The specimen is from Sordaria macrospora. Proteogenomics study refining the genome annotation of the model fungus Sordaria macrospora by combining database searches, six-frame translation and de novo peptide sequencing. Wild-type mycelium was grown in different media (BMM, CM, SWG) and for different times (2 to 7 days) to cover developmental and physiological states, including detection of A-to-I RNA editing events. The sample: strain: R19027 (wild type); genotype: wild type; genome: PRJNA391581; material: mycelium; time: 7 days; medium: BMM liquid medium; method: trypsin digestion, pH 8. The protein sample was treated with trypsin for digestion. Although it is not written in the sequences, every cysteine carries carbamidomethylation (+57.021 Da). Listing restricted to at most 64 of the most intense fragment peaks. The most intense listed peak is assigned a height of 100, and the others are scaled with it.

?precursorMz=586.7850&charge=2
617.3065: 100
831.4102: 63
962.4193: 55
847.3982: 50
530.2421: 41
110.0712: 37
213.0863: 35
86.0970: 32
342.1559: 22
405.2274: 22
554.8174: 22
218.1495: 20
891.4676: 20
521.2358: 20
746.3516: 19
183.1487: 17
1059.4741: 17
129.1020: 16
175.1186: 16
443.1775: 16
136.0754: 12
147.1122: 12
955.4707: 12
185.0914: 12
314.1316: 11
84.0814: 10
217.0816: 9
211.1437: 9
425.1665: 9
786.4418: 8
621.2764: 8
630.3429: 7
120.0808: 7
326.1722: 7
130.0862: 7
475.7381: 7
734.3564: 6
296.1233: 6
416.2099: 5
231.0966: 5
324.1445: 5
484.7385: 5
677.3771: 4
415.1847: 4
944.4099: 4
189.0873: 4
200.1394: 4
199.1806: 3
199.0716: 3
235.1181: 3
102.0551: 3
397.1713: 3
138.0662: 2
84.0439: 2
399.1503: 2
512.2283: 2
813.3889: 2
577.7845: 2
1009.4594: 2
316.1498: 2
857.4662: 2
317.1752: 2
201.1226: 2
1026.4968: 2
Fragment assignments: 175.1186: y1 +R, 405.2274: y3 +MV, 617.3065: y5 +PD, 746.3516: y6 +E, 847.3982: y7 +T, 962.4193: y8 +D, 1059.4741: y9 +P, 530.2421: y9++, 211.1437: b2 +LP, 326.1722: b3 +D, 944.4099: y8-H2O, 521.2358: y9-H2O++, 183.1487: a2, 577.7845: prec-H2O++, 185.0914: int. PD-CO, 189.0873: int. DT-CO, 199.0716: int. DT-H2O, 213.0863: int. PD, 217.0816: int. DT, 231.0966: int. TE, 296.1233: int. PDT-H2O, 314.1316: int. PDT, 443.1775: int. PDTE, 84.0439: imm. E-H2O, 86.0970: imm. L/I, 102.0551: imm. E
ID: LPDTEPDMVR
Assignment confidence: 99%
Mods: none; Calculated mass: 1171.5543 Da; Explained intensity: 59%; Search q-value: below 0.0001; Protein match: CMP/dCMP-type deaminase domain-containing protein (SMACR_06827, A0A8S8ZKZ7); Location: 138-147; Measured neutral mass: 1171.555 Da; Order taken from the database: P6-D7, M8-V9